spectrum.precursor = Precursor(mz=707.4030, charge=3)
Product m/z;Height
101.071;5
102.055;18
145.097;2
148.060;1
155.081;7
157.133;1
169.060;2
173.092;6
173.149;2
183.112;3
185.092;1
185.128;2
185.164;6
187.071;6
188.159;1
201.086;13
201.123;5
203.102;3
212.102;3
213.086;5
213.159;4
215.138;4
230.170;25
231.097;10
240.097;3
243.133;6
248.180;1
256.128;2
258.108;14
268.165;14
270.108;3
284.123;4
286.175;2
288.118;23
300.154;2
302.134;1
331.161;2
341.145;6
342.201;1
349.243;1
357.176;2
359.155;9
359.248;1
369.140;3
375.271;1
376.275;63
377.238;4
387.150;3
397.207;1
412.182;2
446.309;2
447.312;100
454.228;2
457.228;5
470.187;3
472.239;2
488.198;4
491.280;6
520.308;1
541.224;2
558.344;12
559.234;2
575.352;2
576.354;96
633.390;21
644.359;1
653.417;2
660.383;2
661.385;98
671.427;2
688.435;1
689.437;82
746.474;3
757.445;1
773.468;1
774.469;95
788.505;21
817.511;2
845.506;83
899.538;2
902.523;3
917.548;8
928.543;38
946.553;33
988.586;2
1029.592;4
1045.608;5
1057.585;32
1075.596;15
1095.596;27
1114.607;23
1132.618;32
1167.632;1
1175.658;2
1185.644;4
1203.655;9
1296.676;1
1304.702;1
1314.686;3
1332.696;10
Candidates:
1. (tmt)-FNGILATEGAEVLEAK(tmt)	99%
Modified residues: a TMT 6/10/11-plex tag on the N-terminus and a TMT 6/10/11-plex tag on K16
Precursor mass error: -2.8 ppm
Cleavages seen: 14 of 15
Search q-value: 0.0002
Neutral mass: 2119.187 Da
Fragment assignments: 376.275 is y1 | 447.312 is y2 | 576.354 is y3 | 689.437 is y4 | 788.505 is y5 | 917.548 is y6 | 988.586 is y7 | 1045.608 is y8 | 377.238 is b1 | 491.280 is b2 | 661.385 is b4 | 774.469 is b5 | 845.506 is b6 | 946.553 is b7 | 1075.596 is b8 | 1132.618 is b9 | 1203.655 is b10 | 1332.696 is b11 | 359.248 is y1-NH3 | 558.344 is y3-H2O | 671.427 is y4-H2O | 899.538 is y6-H2O | 644.359 is b4-NH3 | 757.445 is b5-NH3 | 928.543 is b7-H2O | 1057.585 is b8-H2O | 1114.607 is b9-H2O | 1185.644 is b10-H2O | 1314.686 is b11-H2O | 349.243 is a1 | 520.308 is a3 | 633.390 is a4 | 746.474 is a5 | 817.511 is a6 | 1175.658 is a10 | 1304.702 is a11 | 145.097 is internal-AT-CO | 155.081 is internal-AT-H2O | 157.133 is internal-LA-CO | 169.060 is internal-EG-H2O | 173.092 is internal-AT | 185.128 is internal-LA | 185.164 is internal-VL-CO | 187.071 is internal-EG | 201.086 is internal-AE | 203.102 is internal-TE-CO | 213.086 is internal-TE-H2O | 213.159 is internal-VL | 215.138 is internal-LE-CO | 231.097 is internal-TE | 240.097 is internal-EGA-H2O | 243.133 is internal-LE | 258.108 is internal-EGA | 268.165 is internal-LAT-H2O | 270.108 is internal-TEG-H2O | 284.123 is internal-ATE-H2O | 286.175 is internal-LAT | 288.118 is internal-TEG | 300.154 is internal-AEV | 302.134 is internal-ATE | 342.201 is internal-EVL | 357.176 is internal-GAEV | 359.155 is internal-ATEG | 387.150 is internal-EGAE | 102.055 is imm E | 230.170 is cleaved tag

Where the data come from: Derived from Staphylococcus aureus. The sample: tmt mix: ticagrelor doses and temperatures (2D thermal proteome profiling). Digestion: trypsin. The experiment used Q Exactive as its mass spectrometer.